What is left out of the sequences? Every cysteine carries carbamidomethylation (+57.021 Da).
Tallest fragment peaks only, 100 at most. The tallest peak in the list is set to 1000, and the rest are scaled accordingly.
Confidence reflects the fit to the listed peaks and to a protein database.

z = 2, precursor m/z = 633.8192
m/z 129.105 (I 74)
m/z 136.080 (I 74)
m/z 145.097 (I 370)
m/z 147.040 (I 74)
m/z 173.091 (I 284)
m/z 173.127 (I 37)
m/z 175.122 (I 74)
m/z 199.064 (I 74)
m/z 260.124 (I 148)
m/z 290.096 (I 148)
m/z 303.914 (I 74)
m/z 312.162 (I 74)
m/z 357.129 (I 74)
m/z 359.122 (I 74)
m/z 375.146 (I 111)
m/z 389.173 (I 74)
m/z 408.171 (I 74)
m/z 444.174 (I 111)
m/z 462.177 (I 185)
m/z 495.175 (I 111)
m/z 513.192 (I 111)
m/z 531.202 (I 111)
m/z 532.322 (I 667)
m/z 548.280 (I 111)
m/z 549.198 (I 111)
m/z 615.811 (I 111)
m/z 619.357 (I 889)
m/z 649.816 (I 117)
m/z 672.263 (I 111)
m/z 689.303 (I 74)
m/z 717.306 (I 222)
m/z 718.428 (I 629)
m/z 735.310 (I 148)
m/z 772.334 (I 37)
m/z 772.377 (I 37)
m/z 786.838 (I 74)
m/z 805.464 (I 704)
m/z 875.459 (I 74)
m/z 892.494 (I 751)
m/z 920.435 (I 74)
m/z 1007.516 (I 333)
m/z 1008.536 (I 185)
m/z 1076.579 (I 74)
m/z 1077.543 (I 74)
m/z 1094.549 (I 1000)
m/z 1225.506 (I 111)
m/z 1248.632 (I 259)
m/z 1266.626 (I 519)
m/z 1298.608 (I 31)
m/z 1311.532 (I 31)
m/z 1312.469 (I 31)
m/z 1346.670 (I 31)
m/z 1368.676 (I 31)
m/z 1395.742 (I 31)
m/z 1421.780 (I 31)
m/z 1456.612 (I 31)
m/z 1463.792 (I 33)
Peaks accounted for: 175.122 y1 +R | 532.322 y4 +PFL | 619.357 y5 +S | 718.428 y6 +V | 805.464 y7 +S | 892.494 y8 +S | 1007.516 y9 +D | 1094.549 y10 +S | 173.091 b2 +TA | 260.124 b3 +S | 375.146 b4 +D | 462.177 b5 +S | 735.310 b8 +SVS | 875.459 y8-NH3 | 444.174 b5-H2O | 531.202 b6-H2O | 717.306 b8-H2O | 145.097 a2 | 1266.626 precursor | 290.096 int. SDS
Proposed sequence: TASDSSVSPFLR
Estimated probability: 99%
PTMs: none
Chemical formula: C54H87N15O20
Monoisotopic mass: 1265.6252 Da

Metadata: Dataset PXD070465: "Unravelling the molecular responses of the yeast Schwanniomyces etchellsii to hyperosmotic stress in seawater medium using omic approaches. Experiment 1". Sample conditions: organism: Schwanniomyces etchellsii; strain: CECT 11406; material: yeast cells. The digest was prepared with trypsin. Run on TripleTOF 6600+.